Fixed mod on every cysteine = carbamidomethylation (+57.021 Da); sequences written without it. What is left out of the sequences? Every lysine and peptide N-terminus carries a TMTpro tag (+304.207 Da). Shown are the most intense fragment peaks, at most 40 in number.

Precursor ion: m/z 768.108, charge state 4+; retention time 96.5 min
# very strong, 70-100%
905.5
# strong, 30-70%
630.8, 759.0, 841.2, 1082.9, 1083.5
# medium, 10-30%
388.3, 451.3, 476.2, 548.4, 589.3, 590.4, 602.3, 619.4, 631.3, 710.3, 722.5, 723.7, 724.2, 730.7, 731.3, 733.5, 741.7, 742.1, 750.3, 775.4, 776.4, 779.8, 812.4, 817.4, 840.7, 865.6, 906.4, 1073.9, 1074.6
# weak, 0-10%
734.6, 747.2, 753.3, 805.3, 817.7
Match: ADVWEPDEDVYWGPETTWLGDER (confidence 90%)
Formula: C133[13C]7H194N30[15N]2O46
Monoisotopic mass: 3068.4001 Da
Matched intensity: 41%
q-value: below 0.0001
Source protein: Catalase-peroxidase (katG, A0A291Q0V3)
Residues: 189-211
Neutral mass: 3068.403 Da
Order not shown by the fragments: A1-V3, P6-V10, P14-T17, G20-R23
Ion assignments:
388.3: y6++
476.2: y4
589.3: y5
590.4: b3
602.3: y10++
630.8: y11++
775.4: y6
776.4: b4
805.3: y13++
812.4: b11++
905.5: b12++ or b5
1082.9: y18++

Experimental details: Organism: Streptomyces formicae. Conditions of this sample: material: whole-cell biomass; medium: SFM agar; time: 5 days growth. Digestion: trypsin. Acquired on Orbitrap Eclipse with CID. Low-resolution MS/MS; allow 0.5 m/z on fragment masses.